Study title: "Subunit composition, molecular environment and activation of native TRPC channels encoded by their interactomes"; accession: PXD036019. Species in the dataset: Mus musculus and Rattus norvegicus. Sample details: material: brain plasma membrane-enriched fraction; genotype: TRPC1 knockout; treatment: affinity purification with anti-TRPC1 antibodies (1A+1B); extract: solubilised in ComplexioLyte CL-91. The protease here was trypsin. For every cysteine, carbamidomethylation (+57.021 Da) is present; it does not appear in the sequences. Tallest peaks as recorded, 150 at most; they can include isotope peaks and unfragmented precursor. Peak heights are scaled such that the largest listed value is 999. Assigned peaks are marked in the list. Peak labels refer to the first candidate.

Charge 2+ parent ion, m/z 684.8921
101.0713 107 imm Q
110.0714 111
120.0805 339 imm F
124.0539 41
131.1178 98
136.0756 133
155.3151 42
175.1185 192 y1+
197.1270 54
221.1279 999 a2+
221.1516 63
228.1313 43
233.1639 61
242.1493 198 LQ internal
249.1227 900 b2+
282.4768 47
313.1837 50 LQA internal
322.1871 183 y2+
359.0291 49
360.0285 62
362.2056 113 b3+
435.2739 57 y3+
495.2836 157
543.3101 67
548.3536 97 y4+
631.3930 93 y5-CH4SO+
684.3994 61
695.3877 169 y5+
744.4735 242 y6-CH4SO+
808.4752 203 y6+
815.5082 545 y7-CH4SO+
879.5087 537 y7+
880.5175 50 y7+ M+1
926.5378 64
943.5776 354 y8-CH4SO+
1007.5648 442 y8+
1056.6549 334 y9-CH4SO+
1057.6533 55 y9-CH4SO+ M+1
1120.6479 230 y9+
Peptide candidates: {"TFLQALM(+15.99)LLFR": "99%"}
Modifications: oxidation on M7
Elemental formula: C65H105N15O15S
Monoisotopic mass: 1367.7635 Da
Bond coverage: 9 of 10